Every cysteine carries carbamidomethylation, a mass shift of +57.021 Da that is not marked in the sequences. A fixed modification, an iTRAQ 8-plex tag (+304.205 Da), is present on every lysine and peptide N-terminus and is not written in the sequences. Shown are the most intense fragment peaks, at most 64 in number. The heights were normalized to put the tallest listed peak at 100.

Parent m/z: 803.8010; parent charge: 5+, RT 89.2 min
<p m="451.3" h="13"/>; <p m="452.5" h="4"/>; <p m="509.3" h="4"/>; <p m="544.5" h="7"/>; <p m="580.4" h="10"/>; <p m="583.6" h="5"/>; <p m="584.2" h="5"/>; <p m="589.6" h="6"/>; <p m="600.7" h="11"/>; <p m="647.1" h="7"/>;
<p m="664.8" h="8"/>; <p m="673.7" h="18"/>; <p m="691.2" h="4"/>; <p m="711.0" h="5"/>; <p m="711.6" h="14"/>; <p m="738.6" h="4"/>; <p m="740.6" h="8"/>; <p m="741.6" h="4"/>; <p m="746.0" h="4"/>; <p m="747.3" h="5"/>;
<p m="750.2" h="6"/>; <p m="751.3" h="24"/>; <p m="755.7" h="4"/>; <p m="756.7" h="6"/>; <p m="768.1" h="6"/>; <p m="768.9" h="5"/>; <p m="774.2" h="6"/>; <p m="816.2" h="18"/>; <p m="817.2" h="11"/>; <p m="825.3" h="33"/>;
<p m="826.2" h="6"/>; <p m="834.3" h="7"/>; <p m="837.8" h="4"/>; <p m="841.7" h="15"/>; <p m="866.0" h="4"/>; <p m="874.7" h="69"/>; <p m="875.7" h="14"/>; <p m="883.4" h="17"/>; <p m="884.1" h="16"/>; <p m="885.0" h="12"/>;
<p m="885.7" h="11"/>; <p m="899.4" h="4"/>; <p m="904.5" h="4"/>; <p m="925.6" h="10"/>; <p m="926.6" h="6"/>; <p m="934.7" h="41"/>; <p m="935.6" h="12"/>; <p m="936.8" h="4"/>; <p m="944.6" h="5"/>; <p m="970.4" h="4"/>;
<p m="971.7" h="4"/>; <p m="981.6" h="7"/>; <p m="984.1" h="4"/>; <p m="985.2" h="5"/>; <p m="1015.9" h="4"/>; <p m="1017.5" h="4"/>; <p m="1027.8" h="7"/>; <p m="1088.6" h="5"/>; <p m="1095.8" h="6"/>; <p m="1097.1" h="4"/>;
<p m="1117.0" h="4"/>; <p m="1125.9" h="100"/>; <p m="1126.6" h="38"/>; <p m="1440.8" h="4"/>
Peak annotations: {"451.3": "y1+", "580.4": "y2+", "740.6": "y3+", "925.6": "y5+", "1088.6": "y6+", "841.7": "y11++", "934.7": "y13++", "984.1": "y14++", "1027.8": "y15++", "1125.9": "y17++", "1126.6": "y27+++", "904.5": "b5+", "1017.5": "b6+", "673.7": "b9++", "883.4": "b13++", "981.6": "b15++", "874.7": "b13-H2O++", "741.6": "y3+ isotope", "926.6": "y5+ isotope"}
Assignment: DAFEHIVTQFSSVPVSVVSDSYDIYNACEK - 0.99
Mods: only the fixed ones; Molecular formula: C165[13C]14H272N42[15N]2O58S; Backbone bonds with an ion: 14 of 29; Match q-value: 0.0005; Protein match: Nicotinamide phosphoribosyltransferase (Nampt, Q80Z29); Position in protein: 260-289

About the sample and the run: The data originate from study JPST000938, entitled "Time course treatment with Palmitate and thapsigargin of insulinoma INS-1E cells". The sample derives from Rattus rattus. Sample conditions: material: INS-1E insulinoma cells; strain: INS-1E. Digestion was done with trypsin. Setup: LTQ Orbitrap Velos, CID. Fragment masses are of low resolution, good to about 0.5 m/z.